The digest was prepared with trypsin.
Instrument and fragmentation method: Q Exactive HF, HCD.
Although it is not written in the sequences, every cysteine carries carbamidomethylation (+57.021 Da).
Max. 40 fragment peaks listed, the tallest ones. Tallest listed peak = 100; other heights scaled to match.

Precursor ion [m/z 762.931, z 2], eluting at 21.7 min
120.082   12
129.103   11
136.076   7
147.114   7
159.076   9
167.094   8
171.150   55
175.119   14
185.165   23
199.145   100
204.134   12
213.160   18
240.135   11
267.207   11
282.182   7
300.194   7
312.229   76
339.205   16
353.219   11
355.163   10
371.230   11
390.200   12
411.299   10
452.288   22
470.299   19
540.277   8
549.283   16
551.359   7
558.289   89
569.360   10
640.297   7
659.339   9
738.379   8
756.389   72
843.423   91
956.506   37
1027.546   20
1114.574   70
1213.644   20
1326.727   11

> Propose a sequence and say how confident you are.
VVLVSAISPTPAGEGK (99%)

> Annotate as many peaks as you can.
129.103 y1-H2O, 147.114 y1, 159.076 SA internal, 171.150 a2, 185.165 VL-CO internal, 199.145 b2, 204.134 y2, 213.160 VL internal, 282.182 LVS-H2O internal, 300.194 LVS internal, 312.229 b3, 355.163 PAGE internal, 371.230 LVSA internal, 390.200 y4, 411.299 b4, 540.277 y6-H2O, 549.283 y12-NH3^2, 551.359 b6-H2O, 558.289 y6, 659.339 y7, 738.379 y8-H2O, 756.389 y8, 843.423 y9, 956.506 y10, 1027.546 y11, 1114.574 y12, 1213.644 y13, 1326.727 y14

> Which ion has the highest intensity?
m/z 199.145 is labelled b2, which refers to the first 2 residues (VV), charge 1+.

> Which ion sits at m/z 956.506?
mz=956.506; ion=y10; description=the last 10 residues (ISPTPAGEGK), charge 1+

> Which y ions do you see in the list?
y1, y2, y4, y6, y7, y8, y9, y10, y11, y12, y13 and y14.